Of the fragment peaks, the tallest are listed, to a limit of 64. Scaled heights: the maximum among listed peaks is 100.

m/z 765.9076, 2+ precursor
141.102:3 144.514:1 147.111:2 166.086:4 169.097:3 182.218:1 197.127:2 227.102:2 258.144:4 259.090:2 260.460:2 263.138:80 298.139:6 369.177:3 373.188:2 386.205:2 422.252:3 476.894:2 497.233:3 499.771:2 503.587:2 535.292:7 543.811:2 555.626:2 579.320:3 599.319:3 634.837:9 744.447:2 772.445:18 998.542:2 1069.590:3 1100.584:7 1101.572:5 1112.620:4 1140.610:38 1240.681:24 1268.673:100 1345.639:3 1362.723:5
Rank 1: APPRPGPVPEAAQPF [99%]
Calculated mass: 1529.7991 Da; Explained intensity: 89%; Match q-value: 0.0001; Protein: Myosin-14 (MYH14, Q7Z406); Peptide ends: one end was not made by the enzyme
Peak identities:
141.102 3 a2
144.514 1 unknown
147.111 2 unknown
166.086 4 y1
169.097 3 b2
182.218 1 unknown
197.127 2 internal-PV
227.102 2 internal-PE
258.144 4 unknown
259.090 2 unknown
260.460 2 unknown
263.138 80 y2
298.139 6 internal-PEA
369.177 3 internal-PEAA
373.188 2 y3-H2O
386.205 2 unknown
422.252 3 b4
476.894 2 unknown
497.233 3 internal-PEAAQ
499.771 2 b10++
503.587 2 unknown
535.292 7 b11++
543.811 2 unknown
555.626 2 unknown
579.320 3 unknown
599.319 3 unknown
634.837 9 b13++
744.447 2 a8
772.445 18 b8
998.542 2 b10
1069.590 3 b11
1100.584 7 unknown
1101.572 5 unknown
1112.620 4 a12
1140.610 38 b12
1240.681 24 a13
1268.673 100 b13
1345.639 3 unknown
1362.723 5 y13

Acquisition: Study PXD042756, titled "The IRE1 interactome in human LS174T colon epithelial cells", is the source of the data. In terms of species, the sample is from Homo sapiens. The protease here was trypsin. Data acquired on Q Exactive. Peaks come from MaxQuant's processed lists, in which most multiply charged fragments are given as 1+.